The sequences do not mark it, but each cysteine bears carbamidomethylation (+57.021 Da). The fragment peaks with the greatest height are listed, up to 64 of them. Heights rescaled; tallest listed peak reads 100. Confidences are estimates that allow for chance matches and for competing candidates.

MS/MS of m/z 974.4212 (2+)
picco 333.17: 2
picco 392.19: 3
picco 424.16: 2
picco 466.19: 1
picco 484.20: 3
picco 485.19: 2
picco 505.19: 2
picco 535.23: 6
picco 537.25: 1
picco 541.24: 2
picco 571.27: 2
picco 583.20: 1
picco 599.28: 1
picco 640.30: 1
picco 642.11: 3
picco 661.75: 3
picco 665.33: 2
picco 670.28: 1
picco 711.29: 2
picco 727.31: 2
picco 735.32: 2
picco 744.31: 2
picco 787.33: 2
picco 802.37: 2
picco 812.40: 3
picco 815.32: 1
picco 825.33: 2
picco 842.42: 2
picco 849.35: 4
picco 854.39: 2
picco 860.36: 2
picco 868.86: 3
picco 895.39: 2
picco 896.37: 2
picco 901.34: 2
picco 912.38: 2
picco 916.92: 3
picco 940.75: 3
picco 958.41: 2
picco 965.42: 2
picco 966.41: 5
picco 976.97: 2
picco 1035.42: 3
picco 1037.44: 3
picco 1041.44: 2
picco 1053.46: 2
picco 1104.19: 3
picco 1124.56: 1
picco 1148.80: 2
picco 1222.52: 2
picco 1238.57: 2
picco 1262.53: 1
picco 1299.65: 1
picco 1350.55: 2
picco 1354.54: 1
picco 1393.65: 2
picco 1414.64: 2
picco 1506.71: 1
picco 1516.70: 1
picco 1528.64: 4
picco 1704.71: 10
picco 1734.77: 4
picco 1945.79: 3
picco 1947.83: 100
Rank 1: DKPEEQWWNAEDSEGK
Reliability: firm
Alternative assignments: none close
Modifications: none
Formula: C84H118N22O32
Calculated mass: 1946.8282 Da
Error: -0.2 ppm
Explained intensity: 57%
Bonds covered: 8 of 15
Protein match: Adapter molecule crk (Crk, Q64010)
Fragment ions: 333.17 (y(3)+) | 535.23 (y(5)+) | 735.32 (y(7)+) | 849.35 (y(8)+) | 1035.42 (y(9)+) | 1704.71 (y(14)+) | 916.92 (y(15)++) | 1528.64 (b(12)+) | 895.39 (b(7)-H2O+) | 896.37 (b(7)-NH3+) | 541.24 (b(8)-H2O++) | 965.42 (prec-H2O++) | 1947.83 (prec+)

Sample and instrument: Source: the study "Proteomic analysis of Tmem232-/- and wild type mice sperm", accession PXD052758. Sample origin: Mus musculus. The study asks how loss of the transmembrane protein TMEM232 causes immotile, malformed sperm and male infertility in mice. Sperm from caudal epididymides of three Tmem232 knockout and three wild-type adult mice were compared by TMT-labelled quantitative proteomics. Experimental condition: material: sperm from caudal epididymis; time: 8 weeks old; multiplexed genotypes: Tmem232 knockout and wild type. Digestion of the proteins employed trypsin. MS used: timsTOF Pro. Peaks come from MaxQuant's processed lists, in which most multiply charged fragments are given as 1+.